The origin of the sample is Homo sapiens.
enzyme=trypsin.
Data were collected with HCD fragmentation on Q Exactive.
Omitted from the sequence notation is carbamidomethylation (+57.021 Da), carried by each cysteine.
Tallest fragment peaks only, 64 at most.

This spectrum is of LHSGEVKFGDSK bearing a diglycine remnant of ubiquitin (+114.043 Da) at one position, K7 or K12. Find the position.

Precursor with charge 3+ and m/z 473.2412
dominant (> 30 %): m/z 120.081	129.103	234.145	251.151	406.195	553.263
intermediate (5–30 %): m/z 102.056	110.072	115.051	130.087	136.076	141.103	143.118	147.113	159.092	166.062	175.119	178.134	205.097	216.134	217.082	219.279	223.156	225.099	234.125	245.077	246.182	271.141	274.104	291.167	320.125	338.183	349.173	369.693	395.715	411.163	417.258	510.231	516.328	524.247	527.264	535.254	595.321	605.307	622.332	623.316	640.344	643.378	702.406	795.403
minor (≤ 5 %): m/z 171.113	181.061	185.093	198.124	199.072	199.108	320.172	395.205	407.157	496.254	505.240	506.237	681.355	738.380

Evidence: y2 at 234.145, y4 at 406.195 and y5 at 553.263. Fits K7. Does not fit K12. The site is K7: LHSGEVK[GG]FGDSK.

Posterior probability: 99%
Marked peaks:
102.056 Imm-E
110.072 Imm-H
120.081 Imm-F
129.103 y1-H2O
130.087 y1-NH3
147.113 y1
205.097 int. FG
216.134 y2-H2O
223.156 a2
225.099 int. HS
234.145 y2
251.151 b2
274.104 int. SGE
320.125 int. FGD
320.172 b3-H2O
338.183 b3
349.173 y3
395.205 b4
406.195 y4
407.157 int. FGDS
411.163 int. HSGE
496.254 a5
506.237 b5-H2O
524.247 b5
535.254 y5-H2O
553.263 y5
595.321 a6
605.307 b6-H2O
623.316 b6
795.403 y6